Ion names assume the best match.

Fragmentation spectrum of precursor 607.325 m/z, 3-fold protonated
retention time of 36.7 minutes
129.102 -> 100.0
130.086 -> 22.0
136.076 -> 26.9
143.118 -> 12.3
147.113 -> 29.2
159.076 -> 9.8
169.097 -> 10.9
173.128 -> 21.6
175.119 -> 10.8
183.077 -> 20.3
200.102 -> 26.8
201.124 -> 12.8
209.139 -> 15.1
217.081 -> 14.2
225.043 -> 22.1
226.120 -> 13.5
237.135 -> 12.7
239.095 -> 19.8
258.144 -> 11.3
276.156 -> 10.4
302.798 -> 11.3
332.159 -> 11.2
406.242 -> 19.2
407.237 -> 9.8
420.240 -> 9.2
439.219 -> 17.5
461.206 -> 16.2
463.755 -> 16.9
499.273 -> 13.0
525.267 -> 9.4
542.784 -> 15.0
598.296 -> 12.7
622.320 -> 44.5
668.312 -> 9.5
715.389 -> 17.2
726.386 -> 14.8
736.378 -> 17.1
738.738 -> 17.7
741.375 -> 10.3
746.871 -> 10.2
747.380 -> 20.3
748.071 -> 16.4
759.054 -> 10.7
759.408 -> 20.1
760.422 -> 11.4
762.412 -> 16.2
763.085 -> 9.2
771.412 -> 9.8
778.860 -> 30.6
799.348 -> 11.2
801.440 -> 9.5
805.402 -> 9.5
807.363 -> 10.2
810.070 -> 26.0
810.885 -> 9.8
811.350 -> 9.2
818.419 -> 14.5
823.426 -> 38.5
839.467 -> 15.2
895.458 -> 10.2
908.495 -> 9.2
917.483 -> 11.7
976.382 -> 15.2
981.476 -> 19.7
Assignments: 147.113 y1, 407.237 y3, 736.378 y6, 823.426 y7, 981.476 y9, 726.386 b7, 839.467 b8, 420.240 b8++, 463.755 b9++, 499.273 b10++, 542.784 b11++, 129.102 y1-H2O, 130.086 y1-NH3, 805.402 y7-H2O, 439.219 y8-NH3++, 908.495 b9-H2O, 598.296 b12-H2O++, 258.144 internal GLS
Putative peptide: KPRGTEGLSASESLM[+15.9949]LK - 0.90
Modified residues: oxidation on M15 | Formula: C76H134N22O27S | Share of listed intensity explained: 35% | Order not shown by the fragments: K1-G7, E12-L14, M15-L16

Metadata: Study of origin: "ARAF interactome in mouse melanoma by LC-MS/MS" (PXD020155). The sample derives from Mus musculus. Experimental condition: strain: NRAS-mutated mouse melanoma cells; material: cultured melanoma cells; medium: HAM F-12 with 10% fetal bovine serum; extract: anti-ARAF immunoprecipitation, on-bead tryptic digest. Digestion of the proteins employed trypsin. The peptide ions were fragmented by HCD; the mass spectrometer was Q Exactive HF-X.